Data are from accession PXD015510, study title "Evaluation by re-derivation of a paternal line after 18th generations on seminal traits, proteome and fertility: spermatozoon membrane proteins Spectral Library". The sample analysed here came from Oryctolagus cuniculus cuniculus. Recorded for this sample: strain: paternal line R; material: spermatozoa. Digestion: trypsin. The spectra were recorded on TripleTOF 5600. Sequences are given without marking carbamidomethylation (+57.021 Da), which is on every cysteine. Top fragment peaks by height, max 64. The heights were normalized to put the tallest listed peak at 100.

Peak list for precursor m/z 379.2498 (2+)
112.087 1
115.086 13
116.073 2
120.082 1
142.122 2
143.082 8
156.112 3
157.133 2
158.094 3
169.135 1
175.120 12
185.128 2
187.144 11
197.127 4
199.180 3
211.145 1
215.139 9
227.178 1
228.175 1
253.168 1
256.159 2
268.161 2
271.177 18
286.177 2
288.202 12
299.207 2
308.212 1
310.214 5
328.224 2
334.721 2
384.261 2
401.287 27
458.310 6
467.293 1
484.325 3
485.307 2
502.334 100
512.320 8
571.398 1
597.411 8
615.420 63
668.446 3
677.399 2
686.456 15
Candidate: AALTILR (prob. 0.50); alternatively AAITILR (prob. 0.50)
Mass alone cannot separate the I and L versions.
Measured neutral mass: 756.485 Da
Fragment annotation under the best match:
y4	502.334
y5	615.420
y3	401.287
y2-NH3	271.177
y6	686.456
a2	115.086
y1	175.120
y2	288.202
int LT-CO	187.144
int LT	215.139
y5-H2O	597.411
b2	143.082
int LTI-H2O	310.214
int LT-H2O	197.127
y6-H2O	668.446
y4-H2O	484.325
y1-NH3	158.094
int LTI	328.224
y4-NH3	485.307
y3-NH3	384.261
y5-H2O^2+	299.207
int AL-CO	157.133
int AL	185.128
int ALT	286.177
y6-H2O^2+	334.721
y5^2+	308.212
a3	228.175
imm R-NH3	112.087